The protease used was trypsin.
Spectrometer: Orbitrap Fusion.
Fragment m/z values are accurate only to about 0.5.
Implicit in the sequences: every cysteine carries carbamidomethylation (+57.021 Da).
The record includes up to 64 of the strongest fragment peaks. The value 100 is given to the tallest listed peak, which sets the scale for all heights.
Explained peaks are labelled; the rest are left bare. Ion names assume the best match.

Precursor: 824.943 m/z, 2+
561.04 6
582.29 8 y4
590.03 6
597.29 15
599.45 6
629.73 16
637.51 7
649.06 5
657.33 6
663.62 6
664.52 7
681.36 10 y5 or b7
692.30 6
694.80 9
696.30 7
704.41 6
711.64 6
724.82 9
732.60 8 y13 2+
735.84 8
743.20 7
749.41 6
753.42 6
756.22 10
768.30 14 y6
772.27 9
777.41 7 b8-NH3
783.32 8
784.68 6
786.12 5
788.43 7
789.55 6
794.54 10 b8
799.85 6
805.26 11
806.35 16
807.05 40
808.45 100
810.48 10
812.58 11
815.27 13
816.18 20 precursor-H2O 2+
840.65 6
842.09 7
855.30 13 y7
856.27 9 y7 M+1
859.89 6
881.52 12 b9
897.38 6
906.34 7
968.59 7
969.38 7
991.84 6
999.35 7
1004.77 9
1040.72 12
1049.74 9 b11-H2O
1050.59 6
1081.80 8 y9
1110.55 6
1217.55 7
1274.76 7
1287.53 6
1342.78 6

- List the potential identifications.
  ANPTALLLSSVM[+15.9949]M[+15.9949]LR
ID confidence: high

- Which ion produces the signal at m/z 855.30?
  m/z 855.30 is y7: the last 7 residues (SSVMMLR), charge 1+.

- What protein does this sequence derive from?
  Isopropylmalate dehydrogenase-like domain-containing protein (KP509_02G017800, A0A8T2V788), residues 313 to 327; it is shared, with other genes numbering 1.